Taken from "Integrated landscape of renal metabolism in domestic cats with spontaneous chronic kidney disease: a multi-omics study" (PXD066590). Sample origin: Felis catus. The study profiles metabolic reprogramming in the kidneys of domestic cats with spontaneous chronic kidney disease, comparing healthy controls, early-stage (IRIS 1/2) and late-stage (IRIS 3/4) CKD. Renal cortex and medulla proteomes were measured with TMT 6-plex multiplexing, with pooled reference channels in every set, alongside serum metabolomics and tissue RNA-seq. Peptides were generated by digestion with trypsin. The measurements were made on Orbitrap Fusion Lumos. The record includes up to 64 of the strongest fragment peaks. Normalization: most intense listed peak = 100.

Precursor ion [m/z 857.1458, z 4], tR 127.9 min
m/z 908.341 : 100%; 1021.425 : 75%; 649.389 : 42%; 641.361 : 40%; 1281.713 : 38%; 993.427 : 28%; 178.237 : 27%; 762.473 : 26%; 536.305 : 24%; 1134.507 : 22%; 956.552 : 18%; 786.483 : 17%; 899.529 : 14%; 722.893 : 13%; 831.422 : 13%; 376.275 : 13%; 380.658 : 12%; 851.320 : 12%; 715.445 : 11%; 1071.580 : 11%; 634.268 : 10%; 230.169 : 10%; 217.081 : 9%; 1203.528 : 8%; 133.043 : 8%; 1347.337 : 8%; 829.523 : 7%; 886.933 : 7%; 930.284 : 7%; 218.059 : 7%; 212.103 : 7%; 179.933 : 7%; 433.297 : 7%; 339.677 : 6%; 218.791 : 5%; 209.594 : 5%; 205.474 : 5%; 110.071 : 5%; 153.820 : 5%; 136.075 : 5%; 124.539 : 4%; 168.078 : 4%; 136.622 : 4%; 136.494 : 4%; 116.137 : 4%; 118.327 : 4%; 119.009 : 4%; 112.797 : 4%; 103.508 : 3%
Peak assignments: 376.275 = y1 +K[TMT6plex], 536.305 = y2 +C[Carbamidomethyl], 649.389 = y3 +L, 762.473 = y4 +I, 899.529 = y5 +H, 956.552 = y6 +G, 1071.580 = y7 +D, 1281.713 = y9 +PL, 641.361 = y9(2+), 722.893 = y10(2+) +Y, 831.422 = y12(2+) +GC[Carbamidomethyl], 634.268 = b3 +[TMT6plex]-C[Carbamidomethyl]ED, 851.320 = b5 +C[Carbamidomethyl]G, 908.341 = b6 +G, 1021.425 = b7 +L, 1134.507 = b8 +L, 886.933 = y13-NH3(2+), 1203.528 = b9-H2O, 993.427 = a7, 217.081 = int(SE), 218.059 = int(C[Carbamidomethyl]G), 110.071 = imm(H), 133.043 = imm(C(cam)), 136.075 = imm(Y), 230.169 = whole tag
Peptide call: [TMT6plex]-C[Carbamidomethyl]EDC[Carbamidomethyl]GGLLSEGDNQGC[Carbamidomethyl]YPLDGHILC[Carbamidomethyl]K[TMT6plex]
Estimated confidence: 99%
Could also be: nothing close
Formula: C136[13C]8H227N37[15N]2O49S4
Mass error: -0.6 ppm
Cleavages seen: 15 of 25
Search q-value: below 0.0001
Protein: LIM zinc-binding domain-containing protein (LPP, A0ABI8AAJ6)
Location: 594-619
Organism: Felis catus
Residues whose order the peaks leave open: C1-D3, C4-G5, S9-Q14, G15-C16, P18-L19